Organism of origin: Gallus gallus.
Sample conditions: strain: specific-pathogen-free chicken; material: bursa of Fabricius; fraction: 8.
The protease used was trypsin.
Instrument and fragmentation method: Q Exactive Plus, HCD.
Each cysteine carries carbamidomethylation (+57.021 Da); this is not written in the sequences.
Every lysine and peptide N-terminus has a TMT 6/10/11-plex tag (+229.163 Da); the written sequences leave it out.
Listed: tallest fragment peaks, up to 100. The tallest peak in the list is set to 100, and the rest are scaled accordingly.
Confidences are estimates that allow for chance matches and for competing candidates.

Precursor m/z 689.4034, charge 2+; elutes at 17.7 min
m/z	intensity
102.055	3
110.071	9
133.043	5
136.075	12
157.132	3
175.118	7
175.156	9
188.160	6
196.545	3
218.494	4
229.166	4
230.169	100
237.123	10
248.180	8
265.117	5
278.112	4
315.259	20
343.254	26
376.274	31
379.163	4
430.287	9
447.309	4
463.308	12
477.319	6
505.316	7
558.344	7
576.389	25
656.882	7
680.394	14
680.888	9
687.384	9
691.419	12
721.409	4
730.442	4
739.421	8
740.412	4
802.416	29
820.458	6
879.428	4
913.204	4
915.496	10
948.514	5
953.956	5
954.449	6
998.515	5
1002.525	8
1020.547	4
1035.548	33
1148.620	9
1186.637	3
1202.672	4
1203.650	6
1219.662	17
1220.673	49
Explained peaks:
230.169  intact tag
1035.548  y7
376.274  y1
802.416  b5
343.254  b1
576.389  y3
315.259  a1
680.394  precursor-H2O²⁺
463.308  y2
691.419  y4
915.496  b6
687.384  b4
680.888  precursor-NH3²⁺
430.287  b2
1002.525  b7
558.344  b3
820.458  y5
948.514  y6
102.055  imm(E)
Candidate: ISQEDLSK
Confidence: 0.99
Next best: none close
Precursor mass error: +0.4 ppm | Bond coverage: 7 of 7 | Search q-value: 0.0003 | Protein match: Heat shock factor protein 2 (HSF2, P38530) | Residues: 135-142 | Residues the ladder does not order: none